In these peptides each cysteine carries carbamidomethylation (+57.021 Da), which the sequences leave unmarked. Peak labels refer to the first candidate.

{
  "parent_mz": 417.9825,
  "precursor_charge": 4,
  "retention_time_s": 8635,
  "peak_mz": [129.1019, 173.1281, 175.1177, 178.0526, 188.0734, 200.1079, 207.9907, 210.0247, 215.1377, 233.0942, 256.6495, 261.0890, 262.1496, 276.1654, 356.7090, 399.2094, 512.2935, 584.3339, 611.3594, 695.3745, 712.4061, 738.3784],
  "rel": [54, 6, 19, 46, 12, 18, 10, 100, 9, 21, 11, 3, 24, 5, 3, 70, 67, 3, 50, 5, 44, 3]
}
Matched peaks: {"175.1177": "y1 +R", "262.1496": "y2 +S", "399.2094": "y3 +H", "200.1079": "y3++", "512.2935": "y4 +I", "256.6495": "y4++", "611.3594": "y5 +V", "712.4061": "y6 +T", "356.7090": "y6++", "261.0890": "b2 +ME", "695.3745": "y6-NH3", "233.0942": "a2", "215.1377": "LT internal"}
Ranking:
1. MELKLDNLTVIHSR (confident)
Modified residues: none
Elemental formula: C72H125N21O22S
Calculated monoisotopic mass: 1667.9029 Da
Bond coverage: 7 of 13
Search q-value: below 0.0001
Source protein: Ribosomal RNA small subunit methyltransferase G (rsmG, P0A124)
Residues: 120-133
Precursor neutral mass: 1667.901 Da
Order not shown by the fragments: M1-E2, L3-L8

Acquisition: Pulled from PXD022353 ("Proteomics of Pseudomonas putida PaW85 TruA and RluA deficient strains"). Origin (species): Pseudomonas putida KT2440. Sample details: strain: PaW85 (KT2440 isogenic); material: whole cells; genotype: rluA deletion; medium: M9 glucose + casamino acids; time: mid-log phase. Protein cleavage by trypsin. The spectra were recorded on LTQ Orbitrap XL.